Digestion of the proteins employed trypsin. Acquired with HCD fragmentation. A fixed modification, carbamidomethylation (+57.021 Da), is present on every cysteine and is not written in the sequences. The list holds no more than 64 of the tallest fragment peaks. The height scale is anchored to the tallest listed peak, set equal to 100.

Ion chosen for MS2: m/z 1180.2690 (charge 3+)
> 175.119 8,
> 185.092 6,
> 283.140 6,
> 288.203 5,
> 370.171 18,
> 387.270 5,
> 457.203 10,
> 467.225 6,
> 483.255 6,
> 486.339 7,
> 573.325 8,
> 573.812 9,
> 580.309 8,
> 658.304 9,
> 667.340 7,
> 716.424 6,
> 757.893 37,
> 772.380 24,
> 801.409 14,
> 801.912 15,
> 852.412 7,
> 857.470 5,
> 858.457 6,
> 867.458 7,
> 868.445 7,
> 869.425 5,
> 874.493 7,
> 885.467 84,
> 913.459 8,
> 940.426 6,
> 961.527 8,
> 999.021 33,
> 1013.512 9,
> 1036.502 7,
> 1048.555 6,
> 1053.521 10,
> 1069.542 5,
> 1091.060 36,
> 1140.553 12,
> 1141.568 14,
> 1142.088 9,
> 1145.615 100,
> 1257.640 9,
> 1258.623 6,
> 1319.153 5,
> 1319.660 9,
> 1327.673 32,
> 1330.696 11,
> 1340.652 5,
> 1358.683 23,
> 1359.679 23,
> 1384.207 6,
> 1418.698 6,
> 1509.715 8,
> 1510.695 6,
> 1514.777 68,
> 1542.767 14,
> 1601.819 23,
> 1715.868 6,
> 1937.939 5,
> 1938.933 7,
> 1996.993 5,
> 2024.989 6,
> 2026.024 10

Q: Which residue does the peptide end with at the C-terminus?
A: Residue: arginine (R).

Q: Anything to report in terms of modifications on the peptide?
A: No.

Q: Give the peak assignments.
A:
- 1145.615: y11
- 885.467: b8
- 1514.777: y15
- 757.893: y15^2
- 1091.060: y23^2
- 999.021: y21^2
- 1327.673: y28^2
- 772.380: b7
- 1359.679: b13 isotope
- 1358.683: b13
- 1601.819: y16
- 370.171: PSGQ internal
- 801.912: y16^2 isotope
- 1542.767: b15
- 1141.568: y24^2
- 801.409: y16^2
- 1330.696: y13
- 1319.660: y28-17^2 isotope
- 1257.640: b12
- 961.527: y9
- 175.119: y1
- 913.459: y19-17^2
- 867.458: b8-18
- 486.339: y4
- 868.445: b8-17
- 874.493: y8
- 185.092: PS internal
- 483.255: b9-17^2
- 467.225: PSGQP internal
- 1048.555: y10
- 2024.989: b21
- 283.140: GQP internal
- 1384.207: y29^2
- 716.424: y6
- 1069.542: b10
- 1340.652: b13-18
- 288.203: y2
- 387.270: y3
- 857.470: y8-17
- 1996.993: y21
- 1319.153: y28-17^2

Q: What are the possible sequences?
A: AKSQEEVLPSSTTPSPGGALSPSGQPSSSATEVVLR
Certainty: 99%
Next best: -

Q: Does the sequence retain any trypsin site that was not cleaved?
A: No cut occurred after K2, so the count is 1.